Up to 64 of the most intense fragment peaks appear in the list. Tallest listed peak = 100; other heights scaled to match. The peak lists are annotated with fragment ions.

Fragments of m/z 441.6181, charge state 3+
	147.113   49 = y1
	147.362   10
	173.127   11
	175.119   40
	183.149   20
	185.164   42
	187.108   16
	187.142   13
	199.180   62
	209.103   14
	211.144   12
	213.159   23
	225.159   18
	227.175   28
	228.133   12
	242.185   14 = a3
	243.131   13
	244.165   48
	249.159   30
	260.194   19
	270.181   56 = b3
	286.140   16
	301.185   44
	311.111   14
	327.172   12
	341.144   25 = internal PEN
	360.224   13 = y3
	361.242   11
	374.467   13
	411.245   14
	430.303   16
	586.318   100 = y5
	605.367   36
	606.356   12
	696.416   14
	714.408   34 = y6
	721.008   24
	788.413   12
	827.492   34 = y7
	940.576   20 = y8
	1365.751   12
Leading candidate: LGVLLLKPENVK
Match confidence: 0.99
Modifications: none; Chemical formula: C62H111N15O16; Precursor mass error: -0.6 ppm; Intensity explained: 34%; Backbone bonds with an ion: 7 of 11; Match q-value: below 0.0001; Source protein: RecQ-mediated genome instability protein 1 (RMI1, Q9H9A7); Protein positions: 177-188; Observed mass: 1321.832 Da; Order not shown by the fragments: L1-V3, P8-E9, N10-V11

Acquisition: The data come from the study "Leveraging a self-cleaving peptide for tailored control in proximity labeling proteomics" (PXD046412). The specimen is from Homo sapiens. Proteolysis was carried out with trypsin. Which instrument? Q Exactive HF. These are deconvoluted peaks, so an ion of higher charge, the precursor included, can appear at its 1+ m/z.